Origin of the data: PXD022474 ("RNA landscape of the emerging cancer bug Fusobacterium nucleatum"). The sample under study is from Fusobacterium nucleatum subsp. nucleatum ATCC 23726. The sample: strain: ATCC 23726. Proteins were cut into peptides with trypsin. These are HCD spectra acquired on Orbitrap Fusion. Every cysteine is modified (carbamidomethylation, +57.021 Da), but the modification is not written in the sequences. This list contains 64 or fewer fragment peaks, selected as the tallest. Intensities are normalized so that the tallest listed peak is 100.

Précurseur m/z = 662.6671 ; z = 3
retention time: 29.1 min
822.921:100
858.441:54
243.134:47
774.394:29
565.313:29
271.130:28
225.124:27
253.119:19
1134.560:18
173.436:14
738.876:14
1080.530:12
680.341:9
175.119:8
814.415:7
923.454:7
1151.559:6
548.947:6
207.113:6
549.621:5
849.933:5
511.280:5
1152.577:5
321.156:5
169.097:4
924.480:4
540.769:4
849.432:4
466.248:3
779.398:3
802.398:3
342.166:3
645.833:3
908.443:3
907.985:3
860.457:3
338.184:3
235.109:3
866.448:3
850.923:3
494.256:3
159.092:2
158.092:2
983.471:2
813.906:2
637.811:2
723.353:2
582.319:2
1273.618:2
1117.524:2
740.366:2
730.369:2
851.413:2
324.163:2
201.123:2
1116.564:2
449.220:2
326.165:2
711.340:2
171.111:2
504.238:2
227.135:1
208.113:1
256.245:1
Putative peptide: [Acetyl]-EVAPAWRPNGSVDVQYR 0.85; else something else 0.15
PTMs: acetylation on the N-terminus
Molecular formula: C88H132N26O27
Calculated mass: 1984.9755 Da
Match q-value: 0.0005
Peak annotations:
| m/z | ion |
|---|---|
| 158.092 | y1-NH3+ |
| 159.092 | imm. W |
| 169.097 | int AP |
| 175.119 | y1+ |
| 243.134 | a2+ |
| 253.119 | b2-H2O+ |
| 271.130 | b2+ |
| 321.156 | y2-NH3+ |
| 324.163 | b3-H2O+ |
| 338.184 | y2+ |
| 342.166 | b3+ |
| 449.220 | y3-NH3+ |
| 466.248 | y3+ |
| 511.280 | int PAWR |
| 548.947 | y14+++ |
| 565.313 | y4+ |
| 645.833 | y11++ |
| 680.341 | y5+ |
| 711.340 | b13++ |
| 730.369 | y12-NH3++ |
| 738.876 | y12++ |
| 774.394 | y13++ |
| 779.398 | y6+ |
| 813.906 | y14-H2O++ |
| 814.415 | y14-NH3++ |
| 822.921 | y14++ |
| 849.432 | y15-H2O++ |
| 849.933 | y15-NH3++ |
| 858.441 | y15++ |
| 866.448 | y7+ |
| 907.985 | y16++ |
| 923.454 | y8+ |
| 1116.564 | y10-H2O+ |
| 1117.524 | y10-NH3+ |
| 1134.560 | y10+ |
| 1273.618 | y11-NH3+ |